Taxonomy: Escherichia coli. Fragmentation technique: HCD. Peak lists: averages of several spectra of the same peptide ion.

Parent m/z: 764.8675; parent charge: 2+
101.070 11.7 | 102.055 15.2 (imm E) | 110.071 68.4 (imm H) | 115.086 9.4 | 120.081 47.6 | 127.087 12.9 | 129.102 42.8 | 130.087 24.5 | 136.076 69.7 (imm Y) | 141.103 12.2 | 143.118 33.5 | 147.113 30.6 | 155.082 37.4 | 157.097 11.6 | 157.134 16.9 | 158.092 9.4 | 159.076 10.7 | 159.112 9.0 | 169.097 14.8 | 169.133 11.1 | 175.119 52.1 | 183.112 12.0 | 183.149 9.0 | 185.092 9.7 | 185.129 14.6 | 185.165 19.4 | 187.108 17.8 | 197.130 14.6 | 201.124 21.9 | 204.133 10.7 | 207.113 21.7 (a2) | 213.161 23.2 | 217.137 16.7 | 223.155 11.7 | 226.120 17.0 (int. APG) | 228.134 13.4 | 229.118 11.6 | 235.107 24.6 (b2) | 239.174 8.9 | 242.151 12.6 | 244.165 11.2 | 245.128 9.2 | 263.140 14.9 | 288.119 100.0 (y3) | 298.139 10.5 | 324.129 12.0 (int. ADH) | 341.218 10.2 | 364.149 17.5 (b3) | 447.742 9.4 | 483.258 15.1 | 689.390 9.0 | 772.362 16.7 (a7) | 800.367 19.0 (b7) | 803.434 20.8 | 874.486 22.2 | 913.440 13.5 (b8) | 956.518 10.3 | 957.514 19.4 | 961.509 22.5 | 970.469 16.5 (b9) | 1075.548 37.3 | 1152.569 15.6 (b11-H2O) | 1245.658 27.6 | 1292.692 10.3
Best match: YAEIADHLGLSAPGD - probable, 90%
Explained intensity: 33% | Bond coverage: 6 of 14 | Species: Escherichia coli